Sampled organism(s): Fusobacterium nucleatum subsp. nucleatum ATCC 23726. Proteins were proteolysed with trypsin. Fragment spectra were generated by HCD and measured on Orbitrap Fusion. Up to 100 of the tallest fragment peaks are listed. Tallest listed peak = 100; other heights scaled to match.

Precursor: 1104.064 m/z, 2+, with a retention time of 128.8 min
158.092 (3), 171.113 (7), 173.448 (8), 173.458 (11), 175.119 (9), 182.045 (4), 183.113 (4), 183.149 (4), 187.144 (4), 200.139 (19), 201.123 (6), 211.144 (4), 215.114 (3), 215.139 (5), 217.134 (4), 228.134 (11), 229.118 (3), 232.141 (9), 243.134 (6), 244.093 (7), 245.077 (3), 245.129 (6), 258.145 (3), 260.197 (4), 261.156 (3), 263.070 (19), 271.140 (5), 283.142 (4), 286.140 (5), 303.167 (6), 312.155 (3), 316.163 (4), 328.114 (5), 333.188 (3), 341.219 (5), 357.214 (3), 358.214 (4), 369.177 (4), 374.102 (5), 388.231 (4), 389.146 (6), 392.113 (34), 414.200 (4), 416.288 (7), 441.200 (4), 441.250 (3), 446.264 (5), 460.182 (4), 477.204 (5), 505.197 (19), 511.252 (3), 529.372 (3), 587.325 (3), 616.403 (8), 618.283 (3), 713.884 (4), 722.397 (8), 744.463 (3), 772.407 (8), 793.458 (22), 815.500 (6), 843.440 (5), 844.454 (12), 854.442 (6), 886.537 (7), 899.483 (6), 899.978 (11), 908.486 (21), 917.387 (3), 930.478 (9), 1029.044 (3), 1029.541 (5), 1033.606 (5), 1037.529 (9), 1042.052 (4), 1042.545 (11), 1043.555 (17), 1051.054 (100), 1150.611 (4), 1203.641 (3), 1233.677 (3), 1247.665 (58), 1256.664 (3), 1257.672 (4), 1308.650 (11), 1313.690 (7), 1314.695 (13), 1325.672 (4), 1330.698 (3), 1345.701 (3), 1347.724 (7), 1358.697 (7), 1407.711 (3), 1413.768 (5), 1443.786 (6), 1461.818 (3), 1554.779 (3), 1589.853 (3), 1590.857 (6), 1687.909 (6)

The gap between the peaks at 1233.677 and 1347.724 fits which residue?
The two peaks differ by 114.047; this matches asparagine (N), residue mass 114.043.

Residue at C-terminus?
Residue: lysine (K).

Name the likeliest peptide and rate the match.
DM(+15.99)ELIELNEAFAAQSLGVIK - 0.99

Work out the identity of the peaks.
[(392.113, "b3"), (505.197, "b4"), (263.070, "b2"), (722.397, "y14-NH3++"), (616.403, "y6"), (886.537, "y9"), (1347.724, "y13"), (416.288, "y4"), (815.500, "y8"), (1443.786, "y14-NH3"), (328.114, "b3-CH4SO"), (477.204, "a4"), (1033.606, "y10"), (374.102, "b3-H2O"), (271.140, "int(AAQ)"), (260.197, "y2"), (441.200, "b4-CH4SO"), (258.145, "int(SLG)"), (744.463, "y7"), (529.372, "y5"), (1233.677, "y12"), (1330.698, "y13-NH3"), (357.214, "int(SLGV)"), (618.283, "b5"), (1589.853, "y15")]
Probably mixed in: NILEETKVDPANIDEVIVGNVLSAGQAQGVGR/3 at m/z 1102.58, with y1 175.119, b2 228.134, y2 232.141, b3 341.219, y4 388.231, y6 587.325, y8 772.407, y9 843.440, y10 930.478, b9 1042.545, y11 1043.555, y14 1313.690